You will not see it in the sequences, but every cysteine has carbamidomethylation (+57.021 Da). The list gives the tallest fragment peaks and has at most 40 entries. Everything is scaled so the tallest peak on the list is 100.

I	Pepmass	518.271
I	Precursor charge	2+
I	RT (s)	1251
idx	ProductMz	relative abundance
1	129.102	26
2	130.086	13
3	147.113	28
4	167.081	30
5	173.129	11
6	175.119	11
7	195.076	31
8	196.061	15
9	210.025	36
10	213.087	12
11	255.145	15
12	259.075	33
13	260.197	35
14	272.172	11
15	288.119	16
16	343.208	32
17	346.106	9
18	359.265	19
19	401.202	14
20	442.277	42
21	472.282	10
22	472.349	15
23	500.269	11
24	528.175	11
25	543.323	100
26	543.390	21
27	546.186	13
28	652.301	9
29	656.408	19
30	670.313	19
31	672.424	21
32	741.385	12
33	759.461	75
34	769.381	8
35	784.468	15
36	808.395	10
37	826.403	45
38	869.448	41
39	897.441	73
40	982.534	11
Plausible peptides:
  EM(ox)SEALVLK, probability 99%
Modified residues: oxidation on M2
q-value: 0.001
Species: Acanthamoeba castellanii
Precursor neutral mass: 1034.527 Da
Fragment ions:
129.102  y1-H2O
130.086  y1-NH3
147.113  y1
213.087  b2-CH4SO
259.075  b2-H2O
260.197  y2
288.119  int SEA
346.106  b3-H2O
359.265  y3
401.202  int SEAL
472.349  y4
543.390  y5
546.186  b5-H2O
672.424  y6
759.461  y7

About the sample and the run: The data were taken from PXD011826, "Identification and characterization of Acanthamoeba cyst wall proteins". Organism: Acanthamoeba castellanii str. Neff. Sample conditions: strain: Neff; material: purified mature cyst walls. Proteins were subjected to digestion with trypsin.